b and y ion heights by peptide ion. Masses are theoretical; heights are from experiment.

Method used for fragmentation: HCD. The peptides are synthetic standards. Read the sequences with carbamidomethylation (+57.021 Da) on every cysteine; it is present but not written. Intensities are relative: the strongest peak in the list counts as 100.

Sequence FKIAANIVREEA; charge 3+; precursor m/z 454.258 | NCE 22
266.168 1 b5++
276.171 7 b2
302.158 7 y5++
323.190 16 b6++
358.701 10 y6++
379.732 10 b7++
389.255 3 b3
415.722 2 y7++
460.292 3 b4
504.241 49 y4
507.316 4 b9++
531.329 9 b5
543.301 1 y10++
571.838 4 b10++
603.310 100 y5
607.349 5 y11++
636.359 17 b11++
645.372 36 b6
716.394 13 y6
758.456 10 b7
830.437 2 y7

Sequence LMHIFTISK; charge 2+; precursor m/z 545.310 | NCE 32
147.113 15 y1
234.145 30 y2
245.132 3 b2
347.229 6 y3
382.191 37 b3
423.248 100 y7++
448.277 7 y4
488.768 20 y8++
495.275 7 b4
595.345 25 y5
642.343 3 b5
708.429 23 y6
743.391 5 b6
845.488 17 y7
976.528 2 y8

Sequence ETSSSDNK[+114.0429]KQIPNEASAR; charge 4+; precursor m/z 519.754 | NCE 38
167.098 3 y3++
175.119 32 y1
231.098 5 b2
246.156 18 y2
333.188 100 y3
372.685 21 y7++
404.225 87 y4
477.235 2 b12+++
515.250 14 b13+++
533.268 48 y5
647.311 44 y6
744.363 89 y7
836.424 3 y14++
857.448 7 y8
985.506 6 y9
1113.601 2 y10

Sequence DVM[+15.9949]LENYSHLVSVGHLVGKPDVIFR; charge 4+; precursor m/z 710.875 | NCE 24
215.103 29 b2
362.138 43 b3
475.222 7 b4
746.420 36 y6
762.438 21 y14++
789.425 50 y21+++
811.972 7 y15++
827.120 100 y22+++
876.132 100 y23+++

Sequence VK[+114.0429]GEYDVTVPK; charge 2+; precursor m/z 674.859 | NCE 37
147.113 18 y1
244.166 100 y2
342.214 6 b2
343.234 7 y3
399.235 2 b3
403.688 1 b6++
444.282 4 y4
528.278 4 b4
543.350 3 y5
625.325 2 y10++
658.377 2 y6
691.341 3 b5
806.368 13 b6
821.440 2 y7
905.436 5 b7
950.483 2 y8
1006.484 5 b8
1007.504 12 y9

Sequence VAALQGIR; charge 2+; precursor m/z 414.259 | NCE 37
171.113 84 b2
175.119 36 y1
242.150 31 b3
288.203 4 y2
293.687 2 y5++
329.206 2 y6++
345.224 33 y3
473.283 54 y4
483.293 1 b5
586.367 40 y5
657.404 100 y6
728.441 72 y7

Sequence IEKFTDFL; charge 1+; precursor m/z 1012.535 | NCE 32
243.134 26 b2
279.170 17 y2
371.229 24 b3
518.297 100 b4
619.345 26 b5
642.313 9 y5
734.372 44 b6
770.408 38 y6
881.440 30 b7
899.451 19 y7

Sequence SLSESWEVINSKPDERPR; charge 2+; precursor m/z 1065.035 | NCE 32
272.172 22 y2
428.273 22 y3
557.315 100 y4
655.862 22 y11++
769.395 22 y6
856.939 22 y14++
1572.754 22 b14